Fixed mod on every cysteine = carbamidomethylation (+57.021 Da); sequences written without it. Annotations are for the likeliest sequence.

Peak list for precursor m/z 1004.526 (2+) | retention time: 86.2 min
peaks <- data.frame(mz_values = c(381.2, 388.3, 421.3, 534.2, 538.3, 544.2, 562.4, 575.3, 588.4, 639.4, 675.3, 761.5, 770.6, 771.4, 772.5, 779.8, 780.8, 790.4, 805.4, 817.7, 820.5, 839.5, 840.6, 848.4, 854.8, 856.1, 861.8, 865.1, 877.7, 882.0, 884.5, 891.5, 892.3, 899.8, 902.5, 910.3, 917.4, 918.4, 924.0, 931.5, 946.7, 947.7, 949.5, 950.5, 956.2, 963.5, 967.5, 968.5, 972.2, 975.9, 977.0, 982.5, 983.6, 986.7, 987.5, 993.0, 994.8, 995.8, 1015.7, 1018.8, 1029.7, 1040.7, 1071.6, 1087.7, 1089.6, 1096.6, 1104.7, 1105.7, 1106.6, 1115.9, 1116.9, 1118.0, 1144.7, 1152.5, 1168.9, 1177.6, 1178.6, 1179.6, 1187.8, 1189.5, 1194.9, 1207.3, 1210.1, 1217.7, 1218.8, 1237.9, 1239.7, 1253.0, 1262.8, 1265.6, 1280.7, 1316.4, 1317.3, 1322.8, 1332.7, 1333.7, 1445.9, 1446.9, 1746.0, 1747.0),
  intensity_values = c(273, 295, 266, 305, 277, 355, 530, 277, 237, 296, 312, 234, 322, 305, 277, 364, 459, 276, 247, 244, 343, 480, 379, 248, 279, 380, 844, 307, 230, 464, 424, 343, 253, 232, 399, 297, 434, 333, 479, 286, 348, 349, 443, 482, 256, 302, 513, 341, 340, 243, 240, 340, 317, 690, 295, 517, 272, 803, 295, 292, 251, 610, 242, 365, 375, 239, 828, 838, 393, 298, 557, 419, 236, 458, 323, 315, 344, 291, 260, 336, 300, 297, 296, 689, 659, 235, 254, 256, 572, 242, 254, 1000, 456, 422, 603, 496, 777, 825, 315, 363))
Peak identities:
- 421.3: a4
- 538.3: y4
- 562.4: b5
- 639.4: y5
- 790.4: b7
- 839.5: y7
- 861.8: y14^2
- 946.7: y16^2
- 967.5: y8
- 968.5: y8 isotope
- 1040.7: b9
- 1104.7: y9
- 1217.7: y10
- 1218.8: y10 isotope
- 1332.7: y11
- 1333.7: y11 isotope
- 1445.9: y12
- 1446.9: y12 isotope
- 1746.0: b15
- 1747.0: b15 isotope
Candidate: N(deam)GIYIIDLHQSLTYIDK isolated at M+1, 90%
PTMs: deamidation on N1 | Formula: C92H143N21O29 | Calculated monoisotopic mass: 2006.0361 Da | Bonds covered: 11 of 16 | Protein: Small ribosomal subunit protein uS2 (rpsB, U1FGR2) | Order not fixed by the main ion series: G2-I3, Y4-I5, S11-L12, Y14-I15, D16-K17

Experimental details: Derived from Cutibacterium granulosum DSM 20700. Proteins were digested with trypsin. Instrument and fragmentation method: Orbitrap Fusion Lumos, CID. Low-resolution MS/MS; allow 0.5 m/z on fragment masses.